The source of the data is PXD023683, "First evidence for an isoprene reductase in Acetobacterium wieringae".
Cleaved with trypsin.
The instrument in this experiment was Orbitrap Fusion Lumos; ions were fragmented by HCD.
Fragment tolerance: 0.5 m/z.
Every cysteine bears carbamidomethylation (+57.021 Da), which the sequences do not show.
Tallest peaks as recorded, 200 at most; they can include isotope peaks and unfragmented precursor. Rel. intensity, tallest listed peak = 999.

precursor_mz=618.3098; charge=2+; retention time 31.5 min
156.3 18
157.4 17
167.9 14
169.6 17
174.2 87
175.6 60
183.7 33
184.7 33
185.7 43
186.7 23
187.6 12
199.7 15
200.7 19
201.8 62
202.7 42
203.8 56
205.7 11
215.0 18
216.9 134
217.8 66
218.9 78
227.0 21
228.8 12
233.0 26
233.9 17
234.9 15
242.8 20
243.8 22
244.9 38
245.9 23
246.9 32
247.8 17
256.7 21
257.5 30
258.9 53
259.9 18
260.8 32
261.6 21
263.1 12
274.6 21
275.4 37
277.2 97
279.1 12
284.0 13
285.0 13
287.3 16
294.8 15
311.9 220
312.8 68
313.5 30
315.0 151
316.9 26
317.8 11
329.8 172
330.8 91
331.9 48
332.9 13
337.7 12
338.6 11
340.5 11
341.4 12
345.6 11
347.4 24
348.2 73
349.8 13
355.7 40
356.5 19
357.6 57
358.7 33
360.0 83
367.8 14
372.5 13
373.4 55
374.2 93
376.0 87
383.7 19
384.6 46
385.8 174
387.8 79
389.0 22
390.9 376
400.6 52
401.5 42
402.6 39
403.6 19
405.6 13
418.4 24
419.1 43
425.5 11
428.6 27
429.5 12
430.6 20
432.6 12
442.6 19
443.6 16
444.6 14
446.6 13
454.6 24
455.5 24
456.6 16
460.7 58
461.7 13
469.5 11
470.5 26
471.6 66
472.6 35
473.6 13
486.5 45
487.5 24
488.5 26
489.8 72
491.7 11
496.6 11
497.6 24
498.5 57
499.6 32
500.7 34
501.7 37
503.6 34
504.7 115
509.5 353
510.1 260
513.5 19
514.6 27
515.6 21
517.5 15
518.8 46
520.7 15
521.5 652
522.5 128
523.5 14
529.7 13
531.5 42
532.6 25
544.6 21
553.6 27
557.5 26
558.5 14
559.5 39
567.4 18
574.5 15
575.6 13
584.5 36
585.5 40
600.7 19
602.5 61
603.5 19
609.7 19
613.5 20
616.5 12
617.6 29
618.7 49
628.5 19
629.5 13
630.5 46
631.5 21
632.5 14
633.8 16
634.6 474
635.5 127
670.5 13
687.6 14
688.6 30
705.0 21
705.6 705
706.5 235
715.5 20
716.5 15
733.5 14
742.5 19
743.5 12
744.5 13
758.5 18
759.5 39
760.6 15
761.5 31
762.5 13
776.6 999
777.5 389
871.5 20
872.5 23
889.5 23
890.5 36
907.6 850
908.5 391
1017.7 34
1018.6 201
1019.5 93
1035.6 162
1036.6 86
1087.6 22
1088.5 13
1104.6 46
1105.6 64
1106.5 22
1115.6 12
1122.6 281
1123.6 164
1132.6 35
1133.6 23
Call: LSQMAAIMNEK (high)
Modifications: none; Calculated monoisotopic mass: 1234.6050 Da; Error: +0.1 ppm; Bond coverage: 7 of 10; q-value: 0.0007; Neutral mass: 1234.605 Da
Assigned peaks: 509.5 = y9-H2O^2, 521.5 = y4, 522.5 = y4 M+1, 531.5 = b5, 584.5 = b6-H2O, 585.5 = b6-NH3, 602.5 = b6, 603.5 = b6 M+1, 634.6 = y5, 635.5 = y5 M+1, 705.6 = y6, 706.5 = y6 M+1, 715.5 = b7, 776.6 = y7, 777.5 = y7 M+1, 907.6 = y8, 908.5 = y8 M+1, 1017.7 = y9-H2O, 1018.6 = y9-NH3, 1019.5 = y9-NH3 M+1, 1035.6 = y9, 1036.6 = y9 M+1, 1122.6 = y10, 1123.6 = y10 M+1